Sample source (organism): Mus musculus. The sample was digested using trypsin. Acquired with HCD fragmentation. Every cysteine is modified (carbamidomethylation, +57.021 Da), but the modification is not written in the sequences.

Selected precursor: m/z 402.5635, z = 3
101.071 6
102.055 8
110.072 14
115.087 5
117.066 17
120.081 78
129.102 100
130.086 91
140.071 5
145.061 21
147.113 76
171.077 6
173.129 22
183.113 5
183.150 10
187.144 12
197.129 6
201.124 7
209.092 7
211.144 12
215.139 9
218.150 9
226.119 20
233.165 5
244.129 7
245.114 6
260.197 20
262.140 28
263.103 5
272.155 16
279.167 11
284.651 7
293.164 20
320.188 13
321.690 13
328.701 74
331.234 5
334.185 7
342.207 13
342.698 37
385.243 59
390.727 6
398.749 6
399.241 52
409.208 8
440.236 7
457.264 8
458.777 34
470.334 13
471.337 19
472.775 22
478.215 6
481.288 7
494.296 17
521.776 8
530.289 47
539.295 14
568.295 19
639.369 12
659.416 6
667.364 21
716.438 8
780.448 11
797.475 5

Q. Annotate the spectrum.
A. 101.071 = imm Q; 120.081 = imm F; 129.102 = y1-18; 130.086 = y1-17; 147.113 = y1; 244.129 = y2-18; 245.114 = y2-17; 262.140 = y2; 263.103 = int(FD); 284.651 = b5-17(2+); 293.164 = b5(2+); 334.185 = b6-17(2+); 342.698 = b6(2+); 390.727 = b7-17(2+); 399.241 = b7(2+); 409.208 = y3; 440.236 = b4-17; 457.264 = b4; 472.775 = b8(2+); 521.776 = b9-17(2+); 530.289 = b9(2+); 568.295 = b5-17; 667.364 = b6-17; 780.448 = b7-17; 797.475 = b7

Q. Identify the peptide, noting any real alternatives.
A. RSRGQVLFDK
Estimated probability: 99%

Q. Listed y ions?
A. y1, y2 and y3.